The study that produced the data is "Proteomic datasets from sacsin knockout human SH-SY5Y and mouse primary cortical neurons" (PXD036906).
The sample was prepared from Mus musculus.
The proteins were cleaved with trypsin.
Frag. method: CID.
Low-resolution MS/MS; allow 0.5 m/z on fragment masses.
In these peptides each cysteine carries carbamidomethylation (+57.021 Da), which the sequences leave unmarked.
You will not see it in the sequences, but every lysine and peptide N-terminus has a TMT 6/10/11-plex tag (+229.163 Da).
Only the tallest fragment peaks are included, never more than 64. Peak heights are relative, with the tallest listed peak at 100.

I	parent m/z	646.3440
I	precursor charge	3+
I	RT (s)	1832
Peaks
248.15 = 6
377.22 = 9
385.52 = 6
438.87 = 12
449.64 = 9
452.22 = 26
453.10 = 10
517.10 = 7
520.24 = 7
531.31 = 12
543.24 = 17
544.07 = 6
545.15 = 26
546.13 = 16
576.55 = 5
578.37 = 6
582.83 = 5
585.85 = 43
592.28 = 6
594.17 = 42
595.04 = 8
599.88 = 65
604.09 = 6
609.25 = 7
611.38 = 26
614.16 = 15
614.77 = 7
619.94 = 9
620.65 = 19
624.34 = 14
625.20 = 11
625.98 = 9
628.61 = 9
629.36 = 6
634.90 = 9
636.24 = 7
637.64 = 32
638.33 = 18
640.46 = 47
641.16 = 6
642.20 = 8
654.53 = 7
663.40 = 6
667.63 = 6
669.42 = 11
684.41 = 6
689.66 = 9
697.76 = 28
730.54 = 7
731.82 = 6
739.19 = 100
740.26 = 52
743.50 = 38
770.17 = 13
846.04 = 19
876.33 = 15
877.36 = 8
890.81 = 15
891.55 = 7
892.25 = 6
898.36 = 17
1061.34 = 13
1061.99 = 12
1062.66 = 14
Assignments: 543.24 -> y5; 739.19 -> y7; 876.33 -> y8; 438.87 -> y8++; 520.24 -> y9++; 545.15 -> b4; 770.17 -> b6; 898.36 -> b7; 1061.34 -> b8; 531.31 -> b8++; 599.88 -> b9++; 697.76 -> b11++; 517.10 -> a4; 614.16 -> a5; 642.20 -> y6 or b5; 640.46 -> precursor-H2O+++; 544.07 -> y5 isotope; 740.26 -> y7 isotope; 877.36 -> y8 isotope
Potential peptides: {"GSGNPQQYHPVPLTGR": "very likely, 90%"}
PTMs: only the fixed ones | Theoretical neutral mass: 1936.0118 Da | Precursor mass error: -0.8 ppm | Matched intensity: 46% | Backbone bonds with an ion: 6 of 15 | Precursor neutral mass: 1936.010 Da | Order not shown by the fragments: G1-N4, P5-Q6, P10-V11, P12-R16